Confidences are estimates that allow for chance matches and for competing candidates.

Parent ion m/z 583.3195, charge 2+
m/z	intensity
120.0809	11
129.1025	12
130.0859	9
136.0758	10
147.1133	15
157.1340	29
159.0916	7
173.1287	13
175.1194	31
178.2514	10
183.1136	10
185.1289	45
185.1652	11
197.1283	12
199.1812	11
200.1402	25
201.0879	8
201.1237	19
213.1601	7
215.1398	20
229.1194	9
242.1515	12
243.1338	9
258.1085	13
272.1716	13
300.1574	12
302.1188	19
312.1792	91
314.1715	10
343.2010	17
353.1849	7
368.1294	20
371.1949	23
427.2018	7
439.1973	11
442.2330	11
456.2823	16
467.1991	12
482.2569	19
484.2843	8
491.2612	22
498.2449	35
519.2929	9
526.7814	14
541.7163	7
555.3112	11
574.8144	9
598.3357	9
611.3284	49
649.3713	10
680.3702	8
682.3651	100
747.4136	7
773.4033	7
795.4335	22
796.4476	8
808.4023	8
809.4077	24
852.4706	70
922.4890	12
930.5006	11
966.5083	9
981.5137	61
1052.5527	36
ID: IAEGLALADHR
Confidence: near certain
Monoisotopic mass: 1164.6251 Da; Intensity explained: 60%; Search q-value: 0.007; Species: Caenorhabditis elegans
Peak labels: [(682.3651, "y6"), (312.1792, "y2"), (852.4706, "y8"), (981.5137, "y9"), (611.3284, "y5"), (185.1289, "b2"), (1052.5527, "y10"), (498.2449, "y4"), (175.1194, "y1"), (157.1340, "a2"), (371.1949, "b4"), (491.2612, "y9++"), (482.2569, "y9-H2O++"), (343.2010, "a4"), (526.7814, "y10++"), (258.1085, "internal-AEG"), (242.1515, "internal-GLA"), (300.1574, "internal-EGL"), (555.3112, "b6"), (314.1715, "b3"), (201.0879, "internal-AE"), (427.2018, "y3"), (353.1849, "b4-H2O")]

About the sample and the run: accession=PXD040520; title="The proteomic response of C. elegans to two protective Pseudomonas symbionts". In terms of species, the sample is from Caenorhabditis elegans. The study asks how two protective Pseudomonas isolates from the natural C. elegans microbiota change the host proteome. Wild-type worms were raised on peptone-free medium plates with lawns of P. lurida MYb11, P. fluorescens MYb115 or the control E. coli OP50, and were harvested as young adults, with four biological replicates per diet. The protein sample was treated with trypsin for digestion. The mass spectrometer used was Orbitrap Fusion Lumos, with HCD as the fragmentation method.